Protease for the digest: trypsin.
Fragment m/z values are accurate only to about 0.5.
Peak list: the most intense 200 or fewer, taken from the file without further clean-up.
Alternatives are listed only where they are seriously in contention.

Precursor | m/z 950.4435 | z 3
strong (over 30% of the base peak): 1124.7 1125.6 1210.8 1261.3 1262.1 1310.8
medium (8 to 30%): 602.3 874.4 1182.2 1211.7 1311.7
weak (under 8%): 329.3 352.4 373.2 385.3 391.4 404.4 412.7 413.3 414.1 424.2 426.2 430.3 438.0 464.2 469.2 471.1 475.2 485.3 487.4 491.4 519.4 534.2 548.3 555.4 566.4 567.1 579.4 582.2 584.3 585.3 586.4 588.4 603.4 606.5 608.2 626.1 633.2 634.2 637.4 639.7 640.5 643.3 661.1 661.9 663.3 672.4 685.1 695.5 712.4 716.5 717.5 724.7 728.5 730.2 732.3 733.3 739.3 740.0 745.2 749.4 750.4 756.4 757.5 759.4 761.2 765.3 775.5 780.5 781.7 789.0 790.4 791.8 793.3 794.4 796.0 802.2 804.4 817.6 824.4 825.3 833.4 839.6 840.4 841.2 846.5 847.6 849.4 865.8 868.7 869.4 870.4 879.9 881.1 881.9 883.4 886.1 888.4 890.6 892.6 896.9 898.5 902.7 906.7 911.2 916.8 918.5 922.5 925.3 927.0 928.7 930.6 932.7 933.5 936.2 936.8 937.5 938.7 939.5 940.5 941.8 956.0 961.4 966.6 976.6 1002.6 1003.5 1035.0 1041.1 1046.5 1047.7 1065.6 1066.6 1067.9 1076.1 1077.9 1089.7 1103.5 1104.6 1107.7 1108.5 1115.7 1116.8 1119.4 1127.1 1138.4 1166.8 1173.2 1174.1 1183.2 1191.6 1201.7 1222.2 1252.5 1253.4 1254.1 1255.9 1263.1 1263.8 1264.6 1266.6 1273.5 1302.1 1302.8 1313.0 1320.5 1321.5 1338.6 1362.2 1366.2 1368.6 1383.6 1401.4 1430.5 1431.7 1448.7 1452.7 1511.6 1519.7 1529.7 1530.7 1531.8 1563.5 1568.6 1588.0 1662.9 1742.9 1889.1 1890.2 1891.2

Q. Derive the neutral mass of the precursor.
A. Subtract 1.00728 from the m/z and multiply the result by 3: 2848.309 Da.

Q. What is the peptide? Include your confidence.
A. TQVTGDPFDPNTQQGPQVDEEQYKK - 0.99

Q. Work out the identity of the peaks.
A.
- b3+, 329.3
- b6+, 602.3
- b6+ isotope, 603.4
- y11++, 661.1
- y6+, 824.4
- y6+ isotope, 825.3
- y14++, 839.6
- y23+++, 874.4
- b17++, 906.7
- y16-H2O++, 936.2
- y17++, 1002.6
- y19-H2O++, 1115.7
- y19++, 1124.7
- y20++, 1182.2
- y21++, 1210.8
- y22++, 1261.3
- b12+, 1273.5
- y23++, 1310.8